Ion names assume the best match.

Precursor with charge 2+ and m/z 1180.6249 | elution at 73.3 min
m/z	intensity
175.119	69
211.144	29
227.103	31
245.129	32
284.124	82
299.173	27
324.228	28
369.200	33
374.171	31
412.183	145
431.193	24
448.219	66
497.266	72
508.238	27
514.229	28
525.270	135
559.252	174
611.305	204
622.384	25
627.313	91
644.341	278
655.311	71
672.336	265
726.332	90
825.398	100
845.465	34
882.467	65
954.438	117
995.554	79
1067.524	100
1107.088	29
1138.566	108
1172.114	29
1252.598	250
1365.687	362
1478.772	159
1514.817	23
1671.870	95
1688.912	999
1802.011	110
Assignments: y1 (175.119) | internal LP (211.144) | internal PE (227.103) | b2 (245.129) | internal PEG (284.124) | internal GQL (299.173) | internal LPL (324.228) | y3 (369.200) | b3 (374.171) | internal PEGQ (412.183) | b4 (431.193) | internal PEGQL (525.270) | b5 (559.252) | y5 (611.305) | a6 (644.341) | b6-NH3 (655.311) | b6 (672.336) | y6 (726.332) | y7 (825.398) | b8 (882.467) | y8 (954.438) | b9 (995.554) | y9 (1067.524) | y20++ (1107.088) | y10 (1138.566) | precursor-NH3++ (1172.114) | y11 (1252.598) | y12 (1365.687) | y13 (1478.772) | y15-NH3 (1671.870) | y15 (1688.912) | y16 (1802.011)
Match: FPEGQLPLILNALEVDNQGHR [0.99]
Elemental formula: C105H166N30O32 | Calculated mass: 2359.2284 Da | Share of listed intensity explained: 92% | Species: Brucella abortus | Residues whose order the peaks leave open: P7-L8, N17-Q18, G19-H20

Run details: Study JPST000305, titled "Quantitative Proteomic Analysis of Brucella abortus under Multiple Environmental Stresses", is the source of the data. Origin (species): Brucella abortus. Experimental condition: strain: 104-M; material: cells. The peptides result from digestion with trypsin. The data come from Q Exactive.